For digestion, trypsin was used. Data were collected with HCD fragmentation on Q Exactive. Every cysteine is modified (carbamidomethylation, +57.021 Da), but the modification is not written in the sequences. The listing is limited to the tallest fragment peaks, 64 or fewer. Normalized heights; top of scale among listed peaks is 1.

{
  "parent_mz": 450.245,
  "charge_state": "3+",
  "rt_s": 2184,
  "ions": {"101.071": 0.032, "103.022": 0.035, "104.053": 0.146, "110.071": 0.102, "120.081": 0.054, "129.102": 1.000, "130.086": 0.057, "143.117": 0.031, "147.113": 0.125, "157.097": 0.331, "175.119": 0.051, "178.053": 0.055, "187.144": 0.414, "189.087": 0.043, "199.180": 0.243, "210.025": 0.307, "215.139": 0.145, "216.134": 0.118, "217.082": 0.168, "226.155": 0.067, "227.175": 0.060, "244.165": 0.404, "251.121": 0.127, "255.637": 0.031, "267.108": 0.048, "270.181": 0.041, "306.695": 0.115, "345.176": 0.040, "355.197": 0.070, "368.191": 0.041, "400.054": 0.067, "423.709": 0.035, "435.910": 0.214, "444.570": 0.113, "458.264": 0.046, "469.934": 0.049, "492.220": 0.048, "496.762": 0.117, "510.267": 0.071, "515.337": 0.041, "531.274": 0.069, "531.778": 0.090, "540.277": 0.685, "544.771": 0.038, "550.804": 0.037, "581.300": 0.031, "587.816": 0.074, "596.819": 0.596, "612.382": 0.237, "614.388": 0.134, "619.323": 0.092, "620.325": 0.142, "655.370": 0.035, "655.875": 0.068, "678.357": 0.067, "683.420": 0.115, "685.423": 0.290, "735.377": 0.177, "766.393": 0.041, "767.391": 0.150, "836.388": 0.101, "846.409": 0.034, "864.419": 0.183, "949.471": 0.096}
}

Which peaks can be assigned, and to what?
imm H at 110.071; a1 at 129.102; y1-NH3 at 130.086; y1 at 147.113; b1 at 157.097; SK internal at 216.134; y2-H2O at 226.155; y2 at 244.165; y4²⁺ at 255.637; HE internal at 267.108; b2 at 270.181; SKE internal at 345.176; y3-H2O at 355.197; y7²⁺ at 368.191; y8-H2O²⁺ at 423.709; prec-NH3³⁺ at 444.570; y9²⁺ at 496.762; y4 at 510.267; y10-H2O²⁺ at 531.274; y10-H2O²⁺+i at 531.778; y10²⁺ at 540.277; b10-NH3²⁺ at 544.771; y5 at 581.300; y11-H2O²⁺ at 587.816; y11²⁺ at 596.819; y6 at 678.357; y7 at 735.377; y8-H2O at 846.409; y8 at 864.419

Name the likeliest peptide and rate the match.
1. [+43.0058]-LLSKEGPAHEPK	strong, 85%

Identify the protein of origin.
Double-stranded RNA-specific adenosine deaminase (ADAR, P55265), residues 634 to 645.

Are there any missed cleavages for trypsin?
1 found, after K4.